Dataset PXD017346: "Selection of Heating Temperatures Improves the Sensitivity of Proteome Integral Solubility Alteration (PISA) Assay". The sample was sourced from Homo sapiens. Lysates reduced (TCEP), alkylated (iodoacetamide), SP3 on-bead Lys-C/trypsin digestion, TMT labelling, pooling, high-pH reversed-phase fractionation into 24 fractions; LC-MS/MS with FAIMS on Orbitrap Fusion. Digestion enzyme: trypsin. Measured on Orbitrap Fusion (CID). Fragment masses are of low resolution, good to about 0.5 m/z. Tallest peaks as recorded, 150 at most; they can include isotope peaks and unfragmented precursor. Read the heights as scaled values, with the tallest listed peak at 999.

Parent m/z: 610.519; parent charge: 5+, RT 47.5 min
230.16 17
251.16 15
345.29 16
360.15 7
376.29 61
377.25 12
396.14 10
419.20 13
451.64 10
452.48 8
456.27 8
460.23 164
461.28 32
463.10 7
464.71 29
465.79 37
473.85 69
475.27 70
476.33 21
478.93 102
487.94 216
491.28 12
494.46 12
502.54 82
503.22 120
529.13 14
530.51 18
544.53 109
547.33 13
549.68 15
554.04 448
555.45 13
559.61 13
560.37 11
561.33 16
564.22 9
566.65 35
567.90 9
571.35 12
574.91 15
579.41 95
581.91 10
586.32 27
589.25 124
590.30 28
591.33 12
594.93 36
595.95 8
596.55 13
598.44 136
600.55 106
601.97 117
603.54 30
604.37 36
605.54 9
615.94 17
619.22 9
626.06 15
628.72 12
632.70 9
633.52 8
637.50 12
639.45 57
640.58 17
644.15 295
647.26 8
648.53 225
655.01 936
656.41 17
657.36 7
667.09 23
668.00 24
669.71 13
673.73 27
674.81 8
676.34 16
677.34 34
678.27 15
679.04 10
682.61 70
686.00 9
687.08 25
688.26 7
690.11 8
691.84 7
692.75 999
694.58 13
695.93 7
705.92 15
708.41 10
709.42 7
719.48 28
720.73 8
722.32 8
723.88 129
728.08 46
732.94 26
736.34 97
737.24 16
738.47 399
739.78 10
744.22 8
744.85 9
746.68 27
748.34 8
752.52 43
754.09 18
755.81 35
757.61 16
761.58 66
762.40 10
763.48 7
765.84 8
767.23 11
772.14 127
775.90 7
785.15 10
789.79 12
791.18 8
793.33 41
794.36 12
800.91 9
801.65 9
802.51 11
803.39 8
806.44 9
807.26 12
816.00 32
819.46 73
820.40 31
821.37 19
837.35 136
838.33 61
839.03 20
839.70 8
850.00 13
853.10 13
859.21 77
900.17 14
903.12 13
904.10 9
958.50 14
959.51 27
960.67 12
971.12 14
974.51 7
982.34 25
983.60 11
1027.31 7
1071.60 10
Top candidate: (tmt)-DDEFTHLYTLIVRPDNTYEVK(tmt), carrying a sodium ion in place of a proton (+21.982 Da) at an undetermined site [90%]
Source protein: Calreticulin (CALR, P27797)
Species: Homo sapiens
Peak annotations:
- y15+++, 692.75
- y14+++, 655.01
- y16+++, 738.47
- b14+++, 644.15
- b6++, 487.94
- b2+, 460.23
- b5+, 837.35
- b10-H2O++, 723.88
- y17+++, 772.14
- b3+, 589.25
- b7++, 544.53
- y13+++, 600.55
- b4+ or y10++, 736.34
- b5-H2O+, 819.46
- y2+, 475.27
- y1+, 376.29
- b5+ 13C, 838.33
- y3+, 604.37
- b2+ 13C, 461.28
- b5-H2O+ 13C, 820.40
- b3+ 13C, 590.30
- y3-H2O+, 586.32
- b10++, 732.94
- y2+ 13C, 476.33
- y1+ 13C, 377.25
- y3+ 13C, 605.54